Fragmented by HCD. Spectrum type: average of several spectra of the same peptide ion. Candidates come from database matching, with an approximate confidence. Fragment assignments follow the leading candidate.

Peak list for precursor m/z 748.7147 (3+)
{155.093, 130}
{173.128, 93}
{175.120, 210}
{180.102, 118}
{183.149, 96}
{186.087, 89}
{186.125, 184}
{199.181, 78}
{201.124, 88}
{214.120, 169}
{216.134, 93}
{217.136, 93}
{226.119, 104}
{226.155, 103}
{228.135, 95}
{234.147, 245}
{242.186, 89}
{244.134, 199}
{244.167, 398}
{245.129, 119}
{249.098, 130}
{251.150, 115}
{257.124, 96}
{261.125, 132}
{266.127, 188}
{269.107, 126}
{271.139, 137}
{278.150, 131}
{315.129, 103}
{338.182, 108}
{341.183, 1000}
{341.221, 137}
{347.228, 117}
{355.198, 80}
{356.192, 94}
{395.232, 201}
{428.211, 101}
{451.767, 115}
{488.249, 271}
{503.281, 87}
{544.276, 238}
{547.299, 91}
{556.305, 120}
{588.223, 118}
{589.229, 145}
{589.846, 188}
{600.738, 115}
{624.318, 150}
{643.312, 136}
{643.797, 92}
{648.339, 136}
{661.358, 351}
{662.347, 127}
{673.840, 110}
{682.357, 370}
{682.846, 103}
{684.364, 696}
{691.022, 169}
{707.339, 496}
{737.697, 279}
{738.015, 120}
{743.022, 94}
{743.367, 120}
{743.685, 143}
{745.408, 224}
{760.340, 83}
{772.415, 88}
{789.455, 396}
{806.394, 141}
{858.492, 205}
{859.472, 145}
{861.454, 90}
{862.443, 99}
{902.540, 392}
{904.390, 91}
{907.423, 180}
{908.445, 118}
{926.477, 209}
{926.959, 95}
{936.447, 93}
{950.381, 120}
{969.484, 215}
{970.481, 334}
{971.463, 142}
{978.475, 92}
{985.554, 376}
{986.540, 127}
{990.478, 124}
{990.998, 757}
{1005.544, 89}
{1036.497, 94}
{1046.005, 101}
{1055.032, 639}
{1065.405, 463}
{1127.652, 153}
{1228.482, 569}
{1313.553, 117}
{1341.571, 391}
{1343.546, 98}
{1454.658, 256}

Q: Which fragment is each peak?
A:
244.167	y2
244.134	y4(2+)
544.276	y5
707.339	y6
806.394	y7
907.423	y8
978.475	y9
257.124	b3
356.192	b4
745.408	b7
858.492	b8
1005.544	b9
503.281	b9(2+)
226.155	y2-18
355.198	y3-17
936.447	y17-17(2+)
338.182	b4-18
743.022	prec-17(3+)
743.367	prec-17(3+) isotope

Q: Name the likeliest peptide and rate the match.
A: AANVKNFIFSSSATVYGDQPK
Confidence: 99%

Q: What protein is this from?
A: UDP-glucose 4-epimerase (galE, P09147), residues 113 to 133.